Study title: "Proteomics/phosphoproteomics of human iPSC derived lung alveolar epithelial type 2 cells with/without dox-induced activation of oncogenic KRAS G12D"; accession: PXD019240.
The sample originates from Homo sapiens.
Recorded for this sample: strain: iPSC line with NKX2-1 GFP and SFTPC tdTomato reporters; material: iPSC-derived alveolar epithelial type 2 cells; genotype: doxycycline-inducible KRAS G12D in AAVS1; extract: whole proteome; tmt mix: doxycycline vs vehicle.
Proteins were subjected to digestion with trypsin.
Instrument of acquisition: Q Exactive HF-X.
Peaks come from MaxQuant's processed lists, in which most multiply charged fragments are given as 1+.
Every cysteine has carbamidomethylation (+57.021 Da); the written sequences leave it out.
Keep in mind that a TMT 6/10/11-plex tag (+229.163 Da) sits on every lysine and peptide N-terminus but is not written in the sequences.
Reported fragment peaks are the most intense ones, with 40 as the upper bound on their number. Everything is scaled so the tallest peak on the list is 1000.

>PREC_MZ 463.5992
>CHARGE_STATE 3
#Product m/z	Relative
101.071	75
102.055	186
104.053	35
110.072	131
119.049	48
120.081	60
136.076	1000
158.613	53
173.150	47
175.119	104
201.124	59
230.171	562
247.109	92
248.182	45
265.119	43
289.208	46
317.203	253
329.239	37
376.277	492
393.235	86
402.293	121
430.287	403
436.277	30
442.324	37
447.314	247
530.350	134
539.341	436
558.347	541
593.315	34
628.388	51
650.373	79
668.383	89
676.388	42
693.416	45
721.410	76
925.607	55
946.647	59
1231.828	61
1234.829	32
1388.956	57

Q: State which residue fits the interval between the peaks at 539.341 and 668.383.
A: The interval measures 129.042 and matches glutamate (E), residue mass 129.043.

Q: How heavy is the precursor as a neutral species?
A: 1387.776 Da, which is the difference m/z − 1.00728 multiplied by 3.

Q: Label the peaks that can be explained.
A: 376.277 y1 | 539.341 y2 | 668.383 y3 | 317.203 b1 | 430.287 b2 | 558.347 b3 | 721.410 b4 | 650.373 y3-H2O | 289.208 a1 | 402.293 a2 | 530.350 a3 | 693.416 a4 | 101.071 immonium Q | 102.055 immonium E | 136.076 immonium Y | 230.171 intact tag

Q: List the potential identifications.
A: SLQYEYK
Probability correct: 0.99

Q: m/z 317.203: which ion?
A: The signal at m/z 317.203 is annotated b1: the first residue (S), charge 1+.

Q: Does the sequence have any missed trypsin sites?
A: No missed sites.